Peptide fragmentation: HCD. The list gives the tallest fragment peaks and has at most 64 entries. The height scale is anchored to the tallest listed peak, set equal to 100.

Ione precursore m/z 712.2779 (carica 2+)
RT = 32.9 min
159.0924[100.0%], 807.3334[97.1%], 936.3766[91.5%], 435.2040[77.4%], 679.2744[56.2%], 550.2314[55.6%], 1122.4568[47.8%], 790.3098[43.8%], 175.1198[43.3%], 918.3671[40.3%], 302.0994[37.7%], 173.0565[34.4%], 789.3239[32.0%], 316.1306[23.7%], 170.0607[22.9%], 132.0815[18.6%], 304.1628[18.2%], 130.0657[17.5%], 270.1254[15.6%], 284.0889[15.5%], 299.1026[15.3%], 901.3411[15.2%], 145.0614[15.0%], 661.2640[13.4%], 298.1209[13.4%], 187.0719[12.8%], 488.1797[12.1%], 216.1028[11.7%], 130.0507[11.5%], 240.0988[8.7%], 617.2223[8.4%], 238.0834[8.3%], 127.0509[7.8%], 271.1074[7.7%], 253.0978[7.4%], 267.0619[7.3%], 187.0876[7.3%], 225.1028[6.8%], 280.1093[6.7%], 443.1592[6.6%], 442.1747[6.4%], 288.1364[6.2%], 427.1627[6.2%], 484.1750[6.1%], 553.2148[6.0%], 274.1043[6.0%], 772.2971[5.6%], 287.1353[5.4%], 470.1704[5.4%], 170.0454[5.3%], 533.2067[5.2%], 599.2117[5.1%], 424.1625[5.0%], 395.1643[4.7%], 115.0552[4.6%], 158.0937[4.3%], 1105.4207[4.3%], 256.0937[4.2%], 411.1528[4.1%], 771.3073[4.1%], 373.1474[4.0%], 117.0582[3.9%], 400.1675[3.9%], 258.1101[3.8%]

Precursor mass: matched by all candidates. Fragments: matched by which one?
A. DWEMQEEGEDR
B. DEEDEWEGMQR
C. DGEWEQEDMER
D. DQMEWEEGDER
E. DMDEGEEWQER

Choice C, DGEWEQEDMER. b and y ion matches: 2 for A, 1 for B, 12 for C, 2 for D and 2 for E.

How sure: 0.99
Marked peaks: a2+ = 145.06, y1-NH3+ = 158.09, imm(W) = 159.09, b2+ = 173.06, y1+ = 175.12, internal GE = 187.07, internal EQ-H2O = 240.10, internal EQ = 258.11, a3+ = 274.10, b3-H2O+ = 284.09, y2-NH3+ = 287.14, internal EW-CO = 288.14, internal EW-H2O = 298.12, b3+ = 302.10, y2+ = 304.16, internal EW = 316.13, y6-H2O++ = 395.16, y3+ = 435.20, b4-H2O+ = 470.17, b4+ = 488.18, y4-NH3+ = 533.21, y4+ = 550.23, y8-NH3++ = 553.21, b5-H2O+ = 599.21, b5+ = 617.22, y5-H2O+ = 661.26, y5+ = 679.27, y6-H2O+ = 789.32, y6-NH3+ = 790.31, y6+ = 807.33, y7-H2O+ = 918.37, y7+ = 936.38, y8-NH3+ = 1105.42, y8+ = 1122.46